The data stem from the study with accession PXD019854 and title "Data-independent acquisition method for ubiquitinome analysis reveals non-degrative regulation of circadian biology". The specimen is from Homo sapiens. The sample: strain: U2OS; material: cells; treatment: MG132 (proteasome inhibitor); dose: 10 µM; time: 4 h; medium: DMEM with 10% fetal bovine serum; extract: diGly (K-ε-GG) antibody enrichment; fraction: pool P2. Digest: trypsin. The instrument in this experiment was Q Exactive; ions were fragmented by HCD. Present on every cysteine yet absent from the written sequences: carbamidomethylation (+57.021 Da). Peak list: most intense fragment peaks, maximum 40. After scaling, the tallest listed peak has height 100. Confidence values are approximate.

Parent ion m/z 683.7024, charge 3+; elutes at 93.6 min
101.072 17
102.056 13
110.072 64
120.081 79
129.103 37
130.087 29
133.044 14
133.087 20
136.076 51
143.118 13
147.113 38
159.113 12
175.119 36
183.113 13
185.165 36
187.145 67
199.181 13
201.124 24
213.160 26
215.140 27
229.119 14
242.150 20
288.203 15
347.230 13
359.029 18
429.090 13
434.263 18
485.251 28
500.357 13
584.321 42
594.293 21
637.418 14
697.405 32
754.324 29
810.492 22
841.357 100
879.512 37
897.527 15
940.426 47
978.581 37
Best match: VTFHVILSVLVSCCSSLK (99%)
Calculated monoisotopic mass: 2048.0799 Da
Error: +2.7 ppm
Intensity explained: 68%
Source protein: HEAT repeat-containing protein 1 (HEATR1, Q9H583)
Residues: 702-719
Organism: Homo sapiens
Neutral mass: 2048.085 Da
What each peak is:
101.072 17 unassigned
102.056 13 unassigned
110.072 64 imm(H)
120.081 79 imm(F)
129.103 37 y1-H2O
130.087 29 y1-NH3
133.044 14 imm(C(cam))
133.087 20 unassigned
136.076 51 unassigned
143.118 13 unassigned
147.113 38 y1
159.113 12 unassigned
175.119 36 unassigned
183.113 13 b2-H2O
185.165 36 int. VI-CO
187.145 67 unassigned
199.181 13 unassigned
201.124 24 b2
213.160 26 int. VI
215.140 27 unassigned
229.119 14 unassigned
242.150 20 unassigned
288.203 15 unassigned
347.230 13 y3
359.029 18 unassigned
429.090 13 unassigned
434.263 18 y4
485.251 28 b4
500.357 13 unassigned
584.321 42 b5
594.293 21 y5
637.418 14 unassigned
697.405 32 b6
754.324 29 y6
810.492 22 b7
841.357 100 y7
879.512 37 b8-H2O
897.527 15 b8
940.426 47 y8
978.581 37 b9-H2O